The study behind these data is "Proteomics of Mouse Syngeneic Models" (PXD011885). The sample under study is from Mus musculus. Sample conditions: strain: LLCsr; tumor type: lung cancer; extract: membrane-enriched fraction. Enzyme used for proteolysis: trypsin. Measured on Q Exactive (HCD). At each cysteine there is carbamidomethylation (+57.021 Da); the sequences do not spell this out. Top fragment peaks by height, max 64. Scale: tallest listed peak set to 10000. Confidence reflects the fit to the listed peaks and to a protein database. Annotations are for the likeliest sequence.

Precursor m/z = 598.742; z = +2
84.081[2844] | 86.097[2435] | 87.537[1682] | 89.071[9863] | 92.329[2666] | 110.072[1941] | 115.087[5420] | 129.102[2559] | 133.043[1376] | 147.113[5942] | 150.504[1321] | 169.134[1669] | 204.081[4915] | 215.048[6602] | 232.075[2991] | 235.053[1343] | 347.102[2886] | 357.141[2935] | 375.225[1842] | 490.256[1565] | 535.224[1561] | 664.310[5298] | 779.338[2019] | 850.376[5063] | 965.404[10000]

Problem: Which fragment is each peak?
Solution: 147.113 (y(1) +K), 375.225 (y(3) +LD), 490.256 (y(4) +D), 664.310 (y(6) +SS), 779.338 (y(7) +D), 850.376 (y(8) +A), 965.404 (y(9) +D), 232.075 (b(2) +AC), 347.102 (b(3) +D), 129.102 (y(1)-H2O), 204.081 (a(2)), 84.081 (imm K-NH3), 86.097 (imm L/I), 133.043 (imm C(cam))

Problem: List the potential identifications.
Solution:
#1 ACDADSSDLDK	near certain, 99%

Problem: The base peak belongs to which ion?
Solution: m/z 965.404 is assigned as y(9), that is, the last 9 residues (DADSSDLDK), charge 1+.

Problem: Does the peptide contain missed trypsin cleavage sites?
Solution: No missed cleavages.